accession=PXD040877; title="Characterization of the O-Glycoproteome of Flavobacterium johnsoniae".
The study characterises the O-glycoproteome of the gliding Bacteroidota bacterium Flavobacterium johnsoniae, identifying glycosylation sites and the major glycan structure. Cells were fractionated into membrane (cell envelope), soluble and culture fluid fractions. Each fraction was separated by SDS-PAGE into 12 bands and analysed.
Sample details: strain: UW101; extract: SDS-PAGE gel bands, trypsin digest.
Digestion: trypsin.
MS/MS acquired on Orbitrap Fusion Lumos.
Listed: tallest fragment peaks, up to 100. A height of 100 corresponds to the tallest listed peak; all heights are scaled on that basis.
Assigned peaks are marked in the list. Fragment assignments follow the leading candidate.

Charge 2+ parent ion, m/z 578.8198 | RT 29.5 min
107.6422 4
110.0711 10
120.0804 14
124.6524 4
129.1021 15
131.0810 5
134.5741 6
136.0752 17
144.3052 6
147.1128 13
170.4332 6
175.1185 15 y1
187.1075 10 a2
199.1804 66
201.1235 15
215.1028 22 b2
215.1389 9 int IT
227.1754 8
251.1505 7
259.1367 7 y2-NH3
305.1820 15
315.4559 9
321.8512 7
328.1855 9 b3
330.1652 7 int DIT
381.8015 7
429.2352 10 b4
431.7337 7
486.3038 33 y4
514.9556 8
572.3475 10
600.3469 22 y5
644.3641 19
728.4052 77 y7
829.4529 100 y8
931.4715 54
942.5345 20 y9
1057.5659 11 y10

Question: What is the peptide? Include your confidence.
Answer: VDITGANPITR (confidence 0.99)

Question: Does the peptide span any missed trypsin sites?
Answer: It has none.

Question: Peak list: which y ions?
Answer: y1, y4, y5, y7, y8, y9 and y10.

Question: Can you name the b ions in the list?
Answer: b2, b3 and b4.